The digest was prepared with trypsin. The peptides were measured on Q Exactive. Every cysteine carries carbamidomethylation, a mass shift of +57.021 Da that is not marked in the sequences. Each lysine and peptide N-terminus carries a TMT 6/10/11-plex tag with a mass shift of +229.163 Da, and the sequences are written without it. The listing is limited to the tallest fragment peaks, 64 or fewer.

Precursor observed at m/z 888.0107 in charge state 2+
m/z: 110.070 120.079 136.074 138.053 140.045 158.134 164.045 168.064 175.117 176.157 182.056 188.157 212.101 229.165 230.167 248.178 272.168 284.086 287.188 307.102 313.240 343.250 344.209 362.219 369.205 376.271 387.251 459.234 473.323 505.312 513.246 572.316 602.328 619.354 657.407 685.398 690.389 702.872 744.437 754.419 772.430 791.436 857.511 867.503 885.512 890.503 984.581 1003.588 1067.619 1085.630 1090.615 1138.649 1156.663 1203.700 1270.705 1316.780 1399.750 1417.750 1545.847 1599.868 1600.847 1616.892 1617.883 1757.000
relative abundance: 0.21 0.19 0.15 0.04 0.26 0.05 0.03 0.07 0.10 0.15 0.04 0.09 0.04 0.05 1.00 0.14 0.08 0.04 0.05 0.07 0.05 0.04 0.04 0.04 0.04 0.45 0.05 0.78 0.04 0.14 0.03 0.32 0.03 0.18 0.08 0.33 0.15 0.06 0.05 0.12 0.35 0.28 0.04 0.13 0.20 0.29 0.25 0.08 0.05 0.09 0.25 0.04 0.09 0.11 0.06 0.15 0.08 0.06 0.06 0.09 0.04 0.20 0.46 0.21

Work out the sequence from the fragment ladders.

The neutral mass calculated from the precursor m/z 888.0107 and charge 2+ is 1774.007 Da.

Reading the y ions from the C-terminus, with water plus a proton (19.018) as the start:
y1 376.271: +357.253 = K(+229.16)
y2 505.312: +129.041 = E
y3 619.354: +114.042 = N
y4 690.389: +71.035 = A
y5 791.436: +101.047 = T
y6 890.503: +99.067 = V
y7 1003.588: +113.085 = L/I
y8 1090.615: +87.027 = S
y9 1203.700: +113.085 = L/I
y10 1316.780: +113.080 = L/I
Subtract the last y ion from the whole peptide (MH+): 458.23 = maybe D + N, after taking off the terminal +229.16; order not shown

b ladder, starting at 1.007 for a proton, read from the N-terminus:
b1 287.188: +286.181 = G with the terminal +229.16
b2 344.209: +57.021 = G
b3 459.234: +115.025 = D
b4 572.316: +113.082 = L/I
b5 685.398: +113.082 = L/I
b6 772.430: +87.032 = S
b7 885.512: +113.082 = L/I
b8 984.581: +99.069 = V
b9 1085.630: +101.049 = T
b10 1156.663: +71.033 = A
b11 1270.705: +114.042 = N
b12 1399.750: +129.045 = E
The whole peptide (MH+ - H2O) lies 357.25 above the last b ion, matching K(+229.16)

Matched peptide: GGDLLSIVTANEK. Calculated mass: 1774.024 Da. Caveat: nothing in these steps tells L from I.

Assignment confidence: 0.99
Annotation: 230.167 = intact tag, 287.188 = b1, 344.209 = b2, 376.271 = y1, 459.234 = b3, 505.312 = y2, 572.316 = b4, 602.328 = y3-NH3, 619.354 = y3, 657.407 = a5, 685.398 = b5, 690.389 = y4, 744.437 = a6, 754.419 = b6-H2O, 772.430 = b6, 791.436 = y5, 867.503 = b7-H2O, 885.512 = b7, 890.503 = y6, 984.581 = b8, 1003.588 = y7, 1067.619 = b9-H2O, 1085.630 = b9, 1090.615 = y8, 1138.649 = b10-H2O, 1156.663 = b10, 1203.700 = y9, 1270.705 = b11, 1316.780 = y10, 1399.750 = b12